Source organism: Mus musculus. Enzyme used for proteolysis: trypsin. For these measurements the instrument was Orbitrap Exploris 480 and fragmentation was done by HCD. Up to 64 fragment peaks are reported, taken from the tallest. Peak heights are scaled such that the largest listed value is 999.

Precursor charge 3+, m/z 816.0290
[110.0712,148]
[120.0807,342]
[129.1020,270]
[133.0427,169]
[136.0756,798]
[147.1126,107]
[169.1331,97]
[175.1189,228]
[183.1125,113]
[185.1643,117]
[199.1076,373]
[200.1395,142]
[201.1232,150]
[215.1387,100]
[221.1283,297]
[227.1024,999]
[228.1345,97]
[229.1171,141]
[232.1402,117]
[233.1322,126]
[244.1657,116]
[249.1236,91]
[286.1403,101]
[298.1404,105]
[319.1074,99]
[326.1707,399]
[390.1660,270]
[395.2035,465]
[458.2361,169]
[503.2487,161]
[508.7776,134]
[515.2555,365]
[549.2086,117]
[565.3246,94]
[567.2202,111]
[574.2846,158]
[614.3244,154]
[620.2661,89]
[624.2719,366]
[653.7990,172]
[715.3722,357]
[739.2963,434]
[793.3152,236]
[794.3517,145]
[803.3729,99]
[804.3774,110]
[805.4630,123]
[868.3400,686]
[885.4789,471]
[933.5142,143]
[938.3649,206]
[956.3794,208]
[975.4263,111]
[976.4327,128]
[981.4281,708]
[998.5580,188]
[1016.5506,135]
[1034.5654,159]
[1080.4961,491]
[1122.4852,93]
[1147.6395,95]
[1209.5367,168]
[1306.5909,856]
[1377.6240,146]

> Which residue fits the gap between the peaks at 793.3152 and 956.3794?
Taking the difference yields 163.0642, in agreement with tyrosine (Y), residue mass 163.0633.

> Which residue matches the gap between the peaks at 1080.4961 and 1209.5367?
The peaks are 129.0406 apart, matching glutamate (E) with residue mass 129.0426.

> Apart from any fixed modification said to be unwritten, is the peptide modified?
Yes. Modification list: carbamidomethylation on C3.

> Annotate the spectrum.
internal PE = 227.1024, y11 = 1306.5909, imm(Y) = 136.0756, y8 = 981.4281, y7 = 868.3400, y9 = 1080.4961, y3 = 395.2035, y6 = 739.2963, internal PEV = 326.1707, internal TP = 199.1076, y5 = 624.2719, imm(F) = 120.0807, a2 = 221.1283, internal PEY = 390.1660, b7 = 793.3152, y1 = 175.1189, b8 = 956.3794, b8-H2O = 938.3649, y11 2+ = 653.7990, imm(C(cam)) = 133.0427, y10 = 1209.5367, internal PEYL = 503.2487, internal PEYLA = 574.2846, internal EV-CO = 201.1232, y12 = 1377.6240, internal EV = 229.1171, b5-H2O = 549.2086, y2 = 232.1402, b5 = 567.2202, internal APE = 298.1404, internal C(cam)GT = 319.1074, b10-H2O = 1122.4852, b2 = 249.1236

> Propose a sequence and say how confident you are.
{"TFC(cam)GTPEYLAPEVLEDNDYGR": "very high"}

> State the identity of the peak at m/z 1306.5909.
You are looking at y11 at m/z 1306.5909, which corresponds to the last 11 residues (PEVLEDNDYGR), charge 1+.

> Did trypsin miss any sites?
Missed cleavages: none.

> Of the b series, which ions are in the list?
b2, b5, b7 and b8.